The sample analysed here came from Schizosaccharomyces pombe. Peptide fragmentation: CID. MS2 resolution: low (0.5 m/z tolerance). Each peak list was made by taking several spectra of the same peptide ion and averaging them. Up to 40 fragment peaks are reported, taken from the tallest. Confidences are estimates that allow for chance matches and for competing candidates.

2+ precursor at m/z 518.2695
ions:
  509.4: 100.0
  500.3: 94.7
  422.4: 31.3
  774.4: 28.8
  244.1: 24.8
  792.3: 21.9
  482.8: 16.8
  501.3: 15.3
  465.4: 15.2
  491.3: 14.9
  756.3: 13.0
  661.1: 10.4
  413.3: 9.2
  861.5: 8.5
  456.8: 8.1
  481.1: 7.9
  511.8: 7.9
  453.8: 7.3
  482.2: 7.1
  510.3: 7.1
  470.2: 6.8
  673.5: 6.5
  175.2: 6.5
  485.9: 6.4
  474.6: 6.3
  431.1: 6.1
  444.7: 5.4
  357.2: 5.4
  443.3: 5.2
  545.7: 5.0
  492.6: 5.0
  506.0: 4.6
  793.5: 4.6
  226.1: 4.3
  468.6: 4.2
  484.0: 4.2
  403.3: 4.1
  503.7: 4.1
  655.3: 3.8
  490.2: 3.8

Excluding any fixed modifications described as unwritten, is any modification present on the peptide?
Modifications to report: none.

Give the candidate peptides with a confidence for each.
SSSTQTSIPK (0.99)

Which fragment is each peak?
175.2 is b2+, 226.1 is y2-H2O+, 244.1 is y2+ or b3-H2O+, 357.2 is y3+, 422.4 is y8-H2O++, 491.3 is b5+, 509.4 is prec-H2O++, 655.3 is y6-H2O+, 673.5 is y6+, 774.4 is y7+ or b8-H2O+, 792.3 is b8+, 861.5 is y8+